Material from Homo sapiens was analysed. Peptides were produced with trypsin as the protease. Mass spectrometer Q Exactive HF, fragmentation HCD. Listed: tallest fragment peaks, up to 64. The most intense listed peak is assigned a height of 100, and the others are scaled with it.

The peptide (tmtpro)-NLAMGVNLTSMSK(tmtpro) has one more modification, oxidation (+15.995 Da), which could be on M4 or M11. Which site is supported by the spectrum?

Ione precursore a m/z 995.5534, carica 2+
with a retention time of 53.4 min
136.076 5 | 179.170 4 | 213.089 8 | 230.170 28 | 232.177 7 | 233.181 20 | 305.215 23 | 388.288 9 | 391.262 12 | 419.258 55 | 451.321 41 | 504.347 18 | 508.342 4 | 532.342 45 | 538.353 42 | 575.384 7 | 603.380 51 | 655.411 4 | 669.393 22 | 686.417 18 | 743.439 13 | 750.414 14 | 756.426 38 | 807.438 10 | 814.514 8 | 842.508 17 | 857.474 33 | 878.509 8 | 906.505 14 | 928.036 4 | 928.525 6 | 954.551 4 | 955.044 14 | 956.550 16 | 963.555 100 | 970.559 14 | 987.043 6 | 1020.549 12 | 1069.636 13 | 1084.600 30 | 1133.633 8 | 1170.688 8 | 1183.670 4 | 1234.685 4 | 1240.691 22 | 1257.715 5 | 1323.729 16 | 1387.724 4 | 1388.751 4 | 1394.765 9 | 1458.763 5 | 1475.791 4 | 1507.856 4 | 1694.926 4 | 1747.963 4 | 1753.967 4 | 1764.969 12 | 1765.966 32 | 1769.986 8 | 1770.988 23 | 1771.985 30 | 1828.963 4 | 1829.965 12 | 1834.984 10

Result: site M4, (tmtpro)-NLAM(ox)GVNLTSMSK(tmtpro). A fit to y4+ at 756.426, y5+ at 857.474 and y7+ at 1084.600 is obtained with M4 and not with M11.

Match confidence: 0.99
Fragment ions: intact tag 305.215; a1+ 391.262; b1+ 419.258; y1+ 451.321; a2+ 504.347; b2+ 532.342; y2+ 538.353; a3+ 575.384; b3+ 603.380; y3+ 669.393; b4-CH4SO+ 686.417; b5-CH4SO+ 743.439; b4+ 750.414; y4+ 756.426; b5+ 807.438; b6-CH4SO+ 842.508; y5+ 857.474; a6+ 878.509; b6+ 906.505; b7-CH4SO+ 956.550; prec-CH4SO++ 963.555; y6+ 970.559; prec-NH3++ 987.043; b7+ 1020.549; b8-CH4SO+ 1069.636; y7+ 1084.600; b8+ 1133.633; b9-CH4SO+ 1170.688; y8+ 1183.670; b9+ 1234.685; y9+ 1240.691; b10-CH4SO+ 1257.715; y10-CH4SO+ 1323.729; y10+ 1387.724; b11-CH4SO+ 1388.751; y11-CH4SO+ 1394.765; y11+ 1458.763; b12-CH4SO+ 1475.791; y12-CH4SO+ 1507.856